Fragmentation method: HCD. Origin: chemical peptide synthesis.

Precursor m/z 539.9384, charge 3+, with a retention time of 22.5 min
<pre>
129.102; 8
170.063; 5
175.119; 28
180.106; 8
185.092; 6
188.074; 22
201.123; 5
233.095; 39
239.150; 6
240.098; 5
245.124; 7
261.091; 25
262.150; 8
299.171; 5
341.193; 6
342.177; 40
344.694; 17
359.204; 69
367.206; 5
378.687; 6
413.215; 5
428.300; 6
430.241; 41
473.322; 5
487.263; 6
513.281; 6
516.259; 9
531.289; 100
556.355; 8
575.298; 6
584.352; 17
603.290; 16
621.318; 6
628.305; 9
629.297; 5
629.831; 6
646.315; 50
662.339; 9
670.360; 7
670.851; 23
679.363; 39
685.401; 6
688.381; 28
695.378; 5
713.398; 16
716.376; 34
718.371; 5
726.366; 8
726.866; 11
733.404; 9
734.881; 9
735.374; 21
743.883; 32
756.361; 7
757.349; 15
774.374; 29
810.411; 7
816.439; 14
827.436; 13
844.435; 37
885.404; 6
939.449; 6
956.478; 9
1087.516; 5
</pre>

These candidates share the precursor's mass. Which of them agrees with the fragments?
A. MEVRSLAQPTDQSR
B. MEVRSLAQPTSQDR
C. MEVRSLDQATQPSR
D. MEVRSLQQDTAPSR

Option D. How many b and y ions does each candidate match? 9 for A, 8 for B, 12 for C and 17 for D.

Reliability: firm, 99%
Ion assignments:
175.12 y(1)
180.11 y(3)++
185.09 int PS
201.12 int SL
233.10 a(2)
245.12 y(2)-NH3
261.09 b(2)
262.15 y(2)
341.19 y(3)-H2O
342.18 y(3)-NH3
359.20 y(3)
378.69 y(7)-H2O++
413.22 y(4)-NH3
430.24 y(4)
513.28 y(5)-H2O
516.26 b(4)
531.29 y(5)
575.30 a(5)
603.29 b(5)
621.32 y(11)-NH3++
628.31 y(6)-H2O
629.83 y(11)++
646.32 y(6)
670.36 y(12)-H2O++
670.85 y(12)-NH3++
679.36 y(12)++
688.38 a(6)
716.38 b(6)
734.88 y(13)-H2O++
735.37 y(13)-NH3++
743.88 y(13)++
756.36 y(7)-H2O
757.35 y(7)-NH3
774.37 y(7)
816.44 a(7)
844.44 b(7)
885.40 y(8)-NH3
1087.52 b(9)